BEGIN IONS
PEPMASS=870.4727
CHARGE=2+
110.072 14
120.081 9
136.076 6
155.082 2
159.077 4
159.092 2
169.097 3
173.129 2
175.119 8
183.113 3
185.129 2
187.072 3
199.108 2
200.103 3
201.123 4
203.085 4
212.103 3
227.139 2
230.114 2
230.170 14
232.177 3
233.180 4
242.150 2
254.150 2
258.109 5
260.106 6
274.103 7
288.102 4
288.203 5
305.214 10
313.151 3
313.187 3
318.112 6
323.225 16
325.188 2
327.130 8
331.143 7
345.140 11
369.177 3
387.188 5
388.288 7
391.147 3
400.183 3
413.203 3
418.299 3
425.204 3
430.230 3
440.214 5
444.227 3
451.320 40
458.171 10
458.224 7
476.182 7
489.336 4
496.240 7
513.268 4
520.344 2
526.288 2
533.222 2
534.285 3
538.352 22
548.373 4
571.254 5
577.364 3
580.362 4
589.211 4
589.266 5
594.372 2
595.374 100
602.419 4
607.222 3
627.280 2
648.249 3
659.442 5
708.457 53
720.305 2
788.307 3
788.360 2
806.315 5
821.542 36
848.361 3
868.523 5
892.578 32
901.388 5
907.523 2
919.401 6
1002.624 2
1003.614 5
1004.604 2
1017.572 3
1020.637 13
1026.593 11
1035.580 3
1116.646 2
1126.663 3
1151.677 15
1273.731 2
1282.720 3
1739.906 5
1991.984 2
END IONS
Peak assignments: 159.077 [int(SA)] | 173.129 [a2] | 183.113 [b2-H2O] | 185.129 [int(AL)] | 187.072 [int(AD)] | 200.103 [int(QA)] | 201.123 [b2] | 203.085 [int(AM)] | 254.150 [b3-H2O] | 258.109 [int(ADA)] | 260.106 [int(MQ)] | 274.103 [int(SAD)] | 305.214 [tag ion] | 313.187 [int(QAL)] | 318.112 [int(DAM)] | 331.143 [int(MQA)] | 345.140 [int(SADA)] | 369.177 [b4-H2O] | 387.188 [b4] | 391.147 [int(MMQ)] | 430.230 [a5] | 440.214 [b5-H2O] | 444.227 [int(MQAL)] | 451.320 [y1] | 458.224 [b5] | 520.344 [y2-H2O] | 538.352 [y2] | 571.254 [b6-H2O] | 577.364 [y3-H2O] | 589.266 [b6] | 595.374 [y3] | 708.457 [y4] | 720.305 [b7] | 821.542 [y5] | 848.361 [b8] | 892.578 [y6] | 901.388 [b9-H2O] | 919.401 [b9] | 1002.624 [y7-H2O] | 1003.614 [y7-NH3] | 1020.637 [y7] | 1151.677 [y8] | 1282.720 [y9]
ID: LSADAMMQALLGSK[TMTpro] (confident)
Modified residues: a TMTpro tag on K14 | Chemical formula: C68[13C]7H131N17[15N]2O23S2 | Precursor mass error: +1.5 ppm | Bonds covered: 11 of 13 | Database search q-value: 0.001 | Organism: Python bivittatus | Stretches of unproven order: L1-S2, A3-D4

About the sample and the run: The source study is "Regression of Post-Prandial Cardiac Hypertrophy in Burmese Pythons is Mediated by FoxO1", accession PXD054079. Organism(s): Python bivittatus. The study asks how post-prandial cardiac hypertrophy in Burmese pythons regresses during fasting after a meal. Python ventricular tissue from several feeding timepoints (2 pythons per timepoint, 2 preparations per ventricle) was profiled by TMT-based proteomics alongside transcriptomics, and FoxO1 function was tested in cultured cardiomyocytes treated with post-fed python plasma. Experimental condition: material: heart ventricle tissue; mixed: pooled feeding timepoints (TMT multiplex). Protease for the digest: trypsin. The mass spectrometer used for acquisition was Q Exactive HF-X. The peak lists were processed by MaxQuant, which moves fragments of known charge to their 1+ m/z.